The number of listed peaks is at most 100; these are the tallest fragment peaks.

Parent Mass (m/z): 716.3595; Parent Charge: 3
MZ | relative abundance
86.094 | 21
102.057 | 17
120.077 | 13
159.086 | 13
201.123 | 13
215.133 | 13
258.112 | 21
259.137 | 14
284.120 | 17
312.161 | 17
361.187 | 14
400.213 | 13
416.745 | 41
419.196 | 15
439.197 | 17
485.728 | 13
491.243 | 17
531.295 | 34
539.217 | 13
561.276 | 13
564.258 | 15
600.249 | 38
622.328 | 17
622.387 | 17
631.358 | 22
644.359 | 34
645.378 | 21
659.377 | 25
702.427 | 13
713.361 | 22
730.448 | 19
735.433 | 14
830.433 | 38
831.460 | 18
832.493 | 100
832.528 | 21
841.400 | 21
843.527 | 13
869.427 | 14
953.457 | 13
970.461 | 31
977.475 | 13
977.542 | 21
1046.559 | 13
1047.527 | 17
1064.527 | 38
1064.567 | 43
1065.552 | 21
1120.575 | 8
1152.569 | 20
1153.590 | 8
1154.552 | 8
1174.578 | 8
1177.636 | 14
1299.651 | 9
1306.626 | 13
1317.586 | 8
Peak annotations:
- y4, 531.295
- y7 +FWL, 977.542
- y8 +S, 1064.567
- y9 +I, 1177.636
- b3 +DPA, 284.120
- b8, 713.361
- b9 +Q, 841.400
- b10 +E, 970.461
- y3-17, 400.213
- y8-18, 1046.559
- y8-17, 1047.527
- b11-18, 1065.552
- b12-18, 1152.569
- b13-18, 1299.651
- immonium L/I, 86.094
- immonium E, 102.057
Call: DPASGTALQEISFWLNLER
Confidence: 90%
Monoisotopic mass: 2146.0695 Da | Matched intensity: 29% | Backbone bonds with an ion: 7 of 18 | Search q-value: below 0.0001 | Species: Homo sapiens | Observed mass: 2146.057 Da

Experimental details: The sample originates from Homo sapiens. Sample conditions: material: induced pluripotent stem cells; strain: 32R1-P32. The peptides result from digestion with trypsin. Spectra from TripleTOF 5600.